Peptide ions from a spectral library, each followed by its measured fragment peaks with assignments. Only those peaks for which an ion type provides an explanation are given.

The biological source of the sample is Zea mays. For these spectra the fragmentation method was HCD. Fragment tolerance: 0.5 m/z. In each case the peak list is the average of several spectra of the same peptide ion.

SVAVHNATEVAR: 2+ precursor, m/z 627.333
158.1	6	y1-NH3
159.1	44	a2
175.1	23	y1
187.1	45	b2
246.2	10	y2
258.2	69	b3
329.3	7	a4
345.3	18	y3
449.4	95	y8^2+
466.4	11	a5
474.4	7	y4
494.4	11	b5
498.9	22	y9^2+
534.5	33	y10^2+
575.3	19	y5
646.5	36	y6
647.5	10	y6 13C
743.5	8	y7-NH3
760.5	98	y7
761.5	22	y7 13C
880.6	7	y8-NH3
897.5	100	y8
898.5	31	y8 13C
909.5	6	b9
996.6	15	y9
997.6	6	y9 13C
1067.6	24	y10
1068.6	9	y10 13C
Posterior probability: 0.99